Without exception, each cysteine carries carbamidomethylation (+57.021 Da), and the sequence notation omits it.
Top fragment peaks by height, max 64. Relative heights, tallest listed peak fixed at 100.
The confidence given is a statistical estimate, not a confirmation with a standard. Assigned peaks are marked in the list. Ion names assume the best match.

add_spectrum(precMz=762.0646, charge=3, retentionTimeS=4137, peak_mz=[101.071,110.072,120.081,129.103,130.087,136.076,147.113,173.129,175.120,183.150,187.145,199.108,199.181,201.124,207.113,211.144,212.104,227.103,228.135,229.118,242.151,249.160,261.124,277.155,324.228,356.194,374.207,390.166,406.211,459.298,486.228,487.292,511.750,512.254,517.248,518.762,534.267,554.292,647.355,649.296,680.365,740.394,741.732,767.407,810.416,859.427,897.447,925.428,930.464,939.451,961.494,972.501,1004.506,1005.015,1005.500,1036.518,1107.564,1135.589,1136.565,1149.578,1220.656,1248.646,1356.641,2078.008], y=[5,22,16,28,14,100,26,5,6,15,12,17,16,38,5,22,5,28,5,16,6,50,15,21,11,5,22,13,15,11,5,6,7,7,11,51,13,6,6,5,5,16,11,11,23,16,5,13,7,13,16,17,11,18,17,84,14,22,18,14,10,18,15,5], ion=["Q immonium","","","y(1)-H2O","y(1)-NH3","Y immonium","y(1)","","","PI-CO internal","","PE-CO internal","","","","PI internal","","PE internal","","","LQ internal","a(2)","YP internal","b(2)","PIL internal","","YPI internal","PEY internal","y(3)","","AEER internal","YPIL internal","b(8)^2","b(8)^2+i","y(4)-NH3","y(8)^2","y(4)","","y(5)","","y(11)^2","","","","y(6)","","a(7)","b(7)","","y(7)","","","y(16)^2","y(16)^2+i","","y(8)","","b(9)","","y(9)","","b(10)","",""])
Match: LYAEERYPILPEYLQCVK - confident, 99%
Modifications: only the fixed ones
Elemental formula: C106H162N24O30S
Calculated monoisotopic mass: 2283.1609 Da
Mass error: +4.8 ppm
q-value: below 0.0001
Protein match: Ovalbumin (SERPINB14, P01012)
Location: 106-123
Observed mass: 2283.172 Da
Residues the ladder does not order: L1-Y2, A3-Y7, C16-V17

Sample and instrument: Sample conditions: organism: Homo sapiens; hepatitis C virus; strain: Huh7.5; material: cell lysate streptavidin pull-down; extract: biotinylated proteins, streptavidin enrichment, in-gel trypsin digest. The protein sample was treated with trypsin for digestion. Recorded with HCD fragmentation (instrument: Q Exactive).